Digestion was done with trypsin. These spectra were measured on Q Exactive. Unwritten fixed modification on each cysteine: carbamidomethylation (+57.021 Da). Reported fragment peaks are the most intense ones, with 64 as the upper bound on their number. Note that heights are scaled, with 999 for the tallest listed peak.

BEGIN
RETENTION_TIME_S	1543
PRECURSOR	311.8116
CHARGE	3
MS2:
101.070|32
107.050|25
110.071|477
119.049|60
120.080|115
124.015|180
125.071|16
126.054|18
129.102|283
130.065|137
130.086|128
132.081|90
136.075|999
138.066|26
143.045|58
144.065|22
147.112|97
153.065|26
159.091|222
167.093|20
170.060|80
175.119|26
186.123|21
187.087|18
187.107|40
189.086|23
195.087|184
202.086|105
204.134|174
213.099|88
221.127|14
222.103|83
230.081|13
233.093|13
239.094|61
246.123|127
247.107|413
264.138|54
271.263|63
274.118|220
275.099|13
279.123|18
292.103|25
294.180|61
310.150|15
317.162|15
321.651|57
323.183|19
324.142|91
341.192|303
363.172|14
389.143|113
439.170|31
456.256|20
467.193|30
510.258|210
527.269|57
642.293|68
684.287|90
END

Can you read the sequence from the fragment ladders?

The precursor ion (m/z 311.8116, charge 3+) has a neutral mass of 932.413 Da.

From the C-terminus, the y series, with water plus one proton (19.018) as its origin:
y1 147.112: +128.094 = K
y2 204.134: +57.022 = G
y3 341.192: +137.058 = H
y4 527.269: +186.077 = W
y5 642.293: +115.024 = D
Delta mass, final y ion to intact peptide (MH+): 291.13 = a mass that would fit Q + Y

Partial sequence: (291.13 Da)DWHGK.

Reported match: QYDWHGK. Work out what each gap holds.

QY accounts for the 291.13 gap (calc. 291.122).
Peptide mass: 932.414 Da (calculated).

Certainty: 99%
What each peak is: [(101.070, "a1"), (110.071, "imm H"), (129.102, "y1-H2O"), (130.086, "y1-NH3"), (136.075, "imm Y"), (147.112, "y1"), (159.091, "imm W"), (167.093, "HG-CO internal"), (186.123, "y2-H2O"), (187.107, "y2-NH3"), (195.087, "HG internal"), (204.134, "y2"), (264.138, "y4++"), (274.118, "b2-H2O"), (275.099, "b2-NH3"), (321.651, "y5++"), (323.183, "y3-H2O"), (324.142, "WH internal"), (341.192, "y3"), (389.143, "b3-H2O"), (439.170, "DWH internal"), (527.269, "y4"), (642.293, "y5")]